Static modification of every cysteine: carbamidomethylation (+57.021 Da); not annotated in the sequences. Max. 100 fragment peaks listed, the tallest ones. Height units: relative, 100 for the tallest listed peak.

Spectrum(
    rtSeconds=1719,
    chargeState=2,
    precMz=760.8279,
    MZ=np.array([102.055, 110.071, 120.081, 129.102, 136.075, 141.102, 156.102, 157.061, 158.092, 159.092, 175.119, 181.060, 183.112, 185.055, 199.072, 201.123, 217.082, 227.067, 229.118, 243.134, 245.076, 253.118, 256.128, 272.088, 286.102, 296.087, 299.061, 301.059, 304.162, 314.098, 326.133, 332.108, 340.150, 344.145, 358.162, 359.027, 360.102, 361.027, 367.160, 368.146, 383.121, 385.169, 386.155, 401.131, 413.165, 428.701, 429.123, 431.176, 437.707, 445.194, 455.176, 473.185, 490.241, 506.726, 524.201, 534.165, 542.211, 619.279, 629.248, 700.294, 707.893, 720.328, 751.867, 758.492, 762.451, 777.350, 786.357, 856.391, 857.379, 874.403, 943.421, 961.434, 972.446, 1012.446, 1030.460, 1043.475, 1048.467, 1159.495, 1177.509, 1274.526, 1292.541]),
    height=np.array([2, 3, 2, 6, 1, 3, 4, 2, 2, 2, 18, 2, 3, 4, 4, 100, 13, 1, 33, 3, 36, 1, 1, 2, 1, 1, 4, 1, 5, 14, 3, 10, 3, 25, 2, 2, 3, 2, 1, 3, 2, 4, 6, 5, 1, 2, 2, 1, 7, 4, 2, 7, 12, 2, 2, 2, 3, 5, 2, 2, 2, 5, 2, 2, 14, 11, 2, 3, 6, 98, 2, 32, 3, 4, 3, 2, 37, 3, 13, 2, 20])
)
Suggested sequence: DIDESSPGTEWER
Assignment confidence: 0.99
Alternative assignments: none close
Modifications: none
Theoretical neutral mass: 1519.6427 Da
Error: -0.9 ppm
Explained intensity: 83%
Source protein: Clathrin light chain A (CLTA, P09496)
Residues: 201-213
Organism: Homo sapiens
Ion assignments:
102.055	immonium E
158.092	y1-NH3
159.092	immonium W
175.119	y1
199.072	int(ES-H2O)
201.123	a2
217.082	int(ES)
227.067	int(DE-H2O)
229.118	b2
245.076	int(DE)
256.128	int(PGT)
304.162	y2
314.098	int(DES-H2O)
326.133	b3-H2O
332.108	int(DES)
340.150	int(IDE-H2O)
344.145	b3
358.162	int(IDE)
385.169	int(PGTE)
428.701	y7-H2O^2
437.707	y7^2
445.194	a4
455.176	b4-H2O
473.185	b4
490.241	y3
542.211	b5-H2O
619.279	y4
700.294	int(PGTEWE)
720.328	y5
777.350	y6
856.391	y7-H2O
857.379	y7-NH3
874.403	y7
943.421	y8-H2O
961.434	y8
1030.460	y9-H2O
1048.467	y9
1159.495	y10-H2O
1177.509	y10
1274.526	y11-H2O
1292.541	y11

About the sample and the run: The sample under study is from Homo sapiens. Fragmentation by HCD.